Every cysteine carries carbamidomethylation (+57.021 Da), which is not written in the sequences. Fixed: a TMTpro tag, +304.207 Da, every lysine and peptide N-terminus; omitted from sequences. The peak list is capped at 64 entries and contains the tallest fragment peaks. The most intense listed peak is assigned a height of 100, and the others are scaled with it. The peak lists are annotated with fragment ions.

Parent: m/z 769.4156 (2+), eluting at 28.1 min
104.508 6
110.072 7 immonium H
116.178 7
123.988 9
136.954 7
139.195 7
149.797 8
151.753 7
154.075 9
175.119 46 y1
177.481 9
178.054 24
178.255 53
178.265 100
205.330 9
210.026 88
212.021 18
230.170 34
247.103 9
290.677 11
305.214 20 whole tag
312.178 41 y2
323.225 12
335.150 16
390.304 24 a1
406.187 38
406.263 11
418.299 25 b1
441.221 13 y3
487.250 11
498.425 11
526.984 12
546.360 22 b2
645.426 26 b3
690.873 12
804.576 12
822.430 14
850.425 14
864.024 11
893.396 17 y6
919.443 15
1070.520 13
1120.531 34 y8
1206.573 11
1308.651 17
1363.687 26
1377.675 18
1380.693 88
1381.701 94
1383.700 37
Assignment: IQVWHEEHR
Reliability: 99%
Molecular formula: C63[13C]7H105N19[15N]2O18
Cleavages seen: 6 of 8
Protein match: Moesin (Msn, P26041)
Position in protein: 172-180
Observed mass: 1536.817 Da

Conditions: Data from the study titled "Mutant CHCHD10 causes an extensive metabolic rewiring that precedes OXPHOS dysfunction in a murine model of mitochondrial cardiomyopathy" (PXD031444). The sample comes from Mus musculus. Proteins were proteolysed with trypsin. Recorded with HCD fragmentation (instrument: Orbitrap Fusion Lumos).